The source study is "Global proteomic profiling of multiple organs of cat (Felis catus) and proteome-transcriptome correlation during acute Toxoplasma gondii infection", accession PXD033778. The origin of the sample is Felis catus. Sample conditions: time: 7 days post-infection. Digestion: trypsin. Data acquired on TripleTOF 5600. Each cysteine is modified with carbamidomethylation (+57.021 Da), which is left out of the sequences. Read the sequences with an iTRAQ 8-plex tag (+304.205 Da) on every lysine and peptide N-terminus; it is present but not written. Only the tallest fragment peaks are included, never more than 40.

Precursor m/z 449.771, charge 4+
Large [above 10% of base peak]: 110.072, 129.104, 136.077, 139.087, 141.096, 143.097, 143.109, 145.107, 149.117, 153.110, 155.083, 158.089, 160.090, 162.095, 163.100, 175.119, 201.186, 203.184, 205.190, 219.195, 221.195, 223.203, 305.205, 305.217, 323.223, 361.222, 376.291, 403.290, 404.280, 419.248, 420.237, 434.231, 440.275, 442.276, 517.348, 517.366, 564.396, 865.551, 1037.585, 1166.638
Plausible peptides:
#1 VLLQSNASVEK [uncertain, 60%]
Measured neutral mass: 1795.055 Da
Identified fragments: 404.28 = b_1, 517.37 = b_2, 1166.64 = y_8, 419.25 = y_5++, 376.29 = a_1